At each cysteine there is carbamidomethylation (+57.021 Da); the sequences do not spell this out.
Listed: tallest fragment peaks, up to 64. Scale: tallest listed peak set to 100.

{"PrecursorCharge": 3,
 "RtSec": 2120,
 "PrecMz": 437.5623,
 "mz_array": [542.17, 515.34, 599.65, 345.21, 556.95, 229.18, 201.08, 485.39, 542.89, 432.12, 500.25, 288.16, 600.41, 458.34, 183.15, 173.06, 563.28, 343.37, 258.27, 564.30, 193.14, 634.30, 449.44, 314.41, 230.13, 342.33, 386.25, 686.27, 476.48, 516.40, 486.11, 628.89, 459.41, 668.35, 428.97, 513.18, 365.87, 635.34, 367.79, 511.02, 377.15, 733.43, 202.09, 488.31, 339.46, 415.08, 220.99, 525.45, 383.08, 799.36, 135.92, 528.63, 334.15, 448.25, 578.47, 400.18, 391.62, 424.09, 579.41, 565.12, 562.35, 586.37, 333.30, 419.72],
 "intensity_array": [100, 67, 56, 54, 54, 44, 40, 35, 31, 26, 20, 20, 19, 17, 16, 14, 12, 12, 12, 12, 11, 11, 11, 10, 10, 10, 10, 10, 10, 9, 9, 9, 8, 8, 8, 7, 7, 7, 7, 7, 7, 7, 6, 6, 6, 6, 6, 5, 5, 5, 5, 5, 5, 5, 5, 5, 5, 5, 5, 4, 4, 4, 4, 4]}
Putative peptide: LDIVHVADDGTR (confidence 0.99)
Modifications: none; Elemental formula: C55H91N17O20; Calculated monoisotopic mass: 1309.6626 Da; Precursor mass error: +1.9 ppm; Explained intensity: 37%; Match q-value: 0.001; Measured neutral mass: 1309.665 Da; Order not fixed by the main ion series: V4-H5, G10-R12
Annotation: y10(2+) (542.17), y11(2+) (599.65), b2 (229.18), a2 (201.08), y9(2+) (485.39), y5 (563.28), y2-H2O (258.27), y6 (634.30), b3 (342.33), y9-H2O(2+) (476.48), y7 (733.43), b6(2+) (339.46), y4 (448.25), b5 (578.47), y3 (333.30)

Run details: The analysed material came from Cutibacterium granulosum DSM 20700. The protease used was trypsin. Peptides were fragmented with CID and the spectra were recorded on Orbitrap Fusion Lumos. The fragment scans are low resolution (about ±0.5 m/z).